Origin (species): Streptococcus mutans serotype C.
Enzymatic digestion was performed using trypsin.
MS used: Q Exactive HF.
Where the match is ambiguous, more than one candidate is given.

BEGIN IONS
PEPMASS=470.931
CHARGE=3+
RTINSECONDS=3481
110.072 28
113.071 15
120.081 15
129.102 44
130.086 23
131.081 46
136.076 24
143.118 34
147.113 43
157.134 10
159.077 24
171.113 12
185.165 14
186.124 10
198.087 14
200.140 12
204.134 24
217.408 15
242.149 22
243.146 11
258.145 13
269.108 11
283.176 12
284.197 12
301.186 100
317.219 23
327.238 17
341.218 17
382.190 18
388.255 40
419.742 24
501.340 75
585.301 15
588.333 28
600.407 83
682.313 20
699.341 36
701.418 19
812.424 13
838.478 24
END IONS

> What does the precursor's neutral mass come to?
Evaluating 3 × (m/z − 1.00728) gives 1409.771 Da.

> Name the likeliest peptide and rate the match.
ASGILMHISSLPGK
Posterior probability: 99%

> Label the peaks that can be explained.
Imm-H: 110.072
y1-H2O+: 129.102
y1-NH3+: 130.086
a2+: 131.081
internal GI-CO: 143.118
y1+: 147.113
b2+: 159.077
internal GI: 171.113
y2-H2O+: 186.124
b3-H2O+: 198.087
y2+: 204.134
y5-H2O++: 242.149
internal SGI: 258.145
internal MH: 269.108
y3-H2O+: 283.176
internal GIL: 284.197
y3+: 301.186
internal LMH: 382.190
y8++: 419.742
y6+: 588.333
y7+: 701.418
y8+: 838.478
Probable second peptide in the scan: NKNLDNIVLAGIK (3+), giving b2+ 243.146, y3+ 317.219, y4+ 388.255, y5+ 501.340, b5+ 585.301, y6+ 600.407, b6+ 699.341, b7+ 812.424